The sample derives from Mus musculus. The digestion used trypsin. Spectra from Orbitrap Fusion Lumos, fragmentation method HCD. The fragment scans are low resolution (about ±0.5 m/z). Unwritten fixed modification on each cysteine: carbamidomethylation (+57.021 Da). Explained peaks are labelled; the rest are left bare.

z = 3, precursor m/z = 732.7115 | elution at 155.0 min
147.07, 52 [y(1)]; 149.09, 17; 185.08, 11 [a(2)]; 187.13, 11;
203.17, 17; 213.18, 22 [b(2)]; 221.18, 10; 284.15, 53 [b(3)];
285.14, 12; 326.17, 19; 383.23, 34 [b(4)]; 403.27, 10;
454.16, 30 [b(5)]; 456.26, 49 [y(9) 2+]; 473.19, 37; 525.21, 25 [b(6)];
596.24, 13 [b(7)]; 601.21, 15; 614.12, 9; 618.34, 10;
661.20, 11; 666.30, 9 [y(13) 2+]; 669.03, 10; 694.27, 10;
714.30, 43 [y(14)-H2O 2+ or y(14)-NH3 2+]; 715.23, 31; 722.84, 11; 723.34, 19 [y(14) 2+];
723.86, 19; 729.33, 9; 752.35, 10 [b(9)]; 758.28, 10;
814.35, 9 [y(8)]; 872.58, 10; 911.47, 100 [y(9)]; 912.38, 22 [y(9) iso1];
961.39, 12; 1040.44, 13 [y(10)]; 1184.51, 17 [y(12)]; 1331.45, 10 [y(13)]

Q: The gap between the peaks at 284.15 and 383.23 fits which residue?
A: Observed 99.08, residue mass 99.07, matched to valine (V).

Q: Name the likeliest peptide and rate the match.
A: [+42.0106]-AVAVAAAGVLM[+15.9949]GSEPGPAEELAK
Est. probability: 0.99

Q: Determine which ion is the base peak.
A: That's y(9) at m/z 911.47, in other words the last 9 residues (PGPAEELAK), charge 1+.

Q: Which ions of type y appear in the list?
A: y1, y8, y9, y10, y12, y13 and y14.